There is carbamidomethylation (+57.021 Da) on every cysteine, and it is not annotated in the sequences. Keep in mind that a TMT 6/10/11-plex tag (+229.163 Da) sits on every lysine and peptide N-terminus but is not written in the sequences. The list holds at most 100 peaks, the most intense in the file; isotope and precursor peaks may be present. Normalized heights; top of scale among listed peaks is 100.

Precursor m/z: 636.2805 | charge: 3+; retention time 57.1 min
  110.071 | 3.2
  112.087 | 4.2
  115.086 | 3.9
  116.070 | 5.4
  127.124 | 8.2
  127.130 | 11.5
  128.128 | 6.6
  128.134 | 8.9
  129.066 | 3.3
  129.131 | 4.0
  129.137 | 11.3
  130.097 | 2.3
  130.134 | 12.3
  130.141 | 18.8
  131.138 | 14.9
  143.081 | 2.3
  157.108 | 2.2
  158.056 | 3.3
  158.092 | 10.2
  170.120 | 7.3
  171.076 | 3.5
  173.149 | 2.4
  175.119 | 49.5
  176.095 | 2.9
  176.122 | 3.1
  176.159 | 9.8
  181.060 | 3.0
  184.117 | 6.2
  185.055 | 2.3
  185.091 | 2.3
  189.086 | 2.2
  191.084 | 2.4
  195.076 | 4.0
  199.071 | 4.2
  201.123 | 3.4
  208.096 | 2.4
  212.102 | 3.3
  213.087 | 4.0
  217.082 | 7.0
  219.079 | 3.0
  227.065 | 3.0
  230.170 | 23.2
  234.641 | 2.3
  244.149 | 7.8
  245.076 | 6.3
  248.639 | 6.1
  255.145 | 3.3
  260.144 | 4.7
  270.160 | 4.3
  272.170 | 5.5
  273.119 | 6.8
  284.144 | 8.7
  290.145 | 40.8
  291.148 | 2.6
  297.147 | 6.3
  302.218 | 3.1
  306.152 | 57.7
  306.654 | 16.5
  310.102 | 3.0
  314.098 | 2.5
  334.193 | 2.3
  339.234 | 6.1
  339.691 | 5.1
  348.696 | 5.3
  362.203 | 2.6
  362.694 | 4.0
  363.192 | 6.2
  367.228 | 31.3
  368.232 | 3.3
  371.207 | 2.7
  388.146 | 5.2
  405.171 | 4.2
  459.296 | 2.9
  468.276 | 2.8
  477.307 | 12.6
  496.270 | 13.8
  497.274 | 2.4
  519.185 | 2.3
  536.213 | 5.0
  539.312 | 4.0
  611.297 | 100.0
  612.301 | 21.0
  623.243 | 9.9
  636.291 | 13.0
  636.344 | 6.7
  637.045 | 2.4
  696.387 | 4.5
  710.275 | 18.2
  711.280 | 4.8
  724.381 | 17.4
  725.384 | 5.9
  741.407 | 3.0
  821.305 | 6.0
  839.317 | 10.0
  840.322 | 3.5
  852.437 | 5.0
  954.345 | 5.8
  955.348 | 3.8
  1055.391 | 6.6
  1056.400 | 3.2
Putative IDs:
#1 HEDLQTDESSMDDR (99%)
Modifications: only the fixed ones | Elemental formula: C72[13C]4H120N21[15N]O33S | Calculated mass: 1905.8213 Da | Mass error: -0.9 ppm | Intensity explained: 78% | Bonds covered: 13 of 13 | Organism: Homo sapiens
Peak assignments: b3 at 611.297, b3++ at 306.152, y1 at 175.119, y2 at 290.145, b1 at 367.228, whole tag at 230.170, b3 M+1 at 612.301, reporter ion at 130.141, y6 at 710.275, b4 at 724.381, b3++ M+1 at 306.654, reporter ion at 131.138, b2 at 496.270, reporter ion at 130.134, reporter ion at 127.130, reporter ion at 129.137, y1-NH3 at 158.092, y7 at 839.317, y5 at 623.243, reporter ion at 128.134, reporter ion at 127.124, internal TD at 217.082, y2-NH3 at 273.119, y9 at 1055.391, reporter ion at 128.128, internal ED at 245.076, b3-H2O++ at 297.147, b1++ at 184.117, b2++ at 248.639, a1 at 339.234, y7-H2O at 821.305, b4 M+1 at 725.384, y8 at 954.345, y3-NH3 at 388.146, b5 at 852.437, y4 at 536.213, y6 M+1 at 711.280, a4 at 696.387, imm(R-NH3) at 112.087, y3 at 405.171, internal TD-H2O at 199.071, b4++ at 362.694, reporter ion at 129.131, y8 M+1 at 955.348, y7 M+1 at 840.322, b1 M+1 at 368.232, y9 M+1 at 1056.400, imm(H) at 110.071, y1 M+1 at 176.122, internal SM at 219.079, internal ED-H2O at 227.065, a2 at 468.276, y2 M+1 at 291.148, b2 M+1 at 497.274, internal SM-CO at 191.084, y4-NH3 at 519.185, y1-H2O at 157.108, internal TD-CO at 189.086

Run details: Biological source: Homo sapiens. Sample details: strain: MIA PaCa-2; material: cells. Digestion protease: trypsin. The instrument in this experiment was Q Exactive.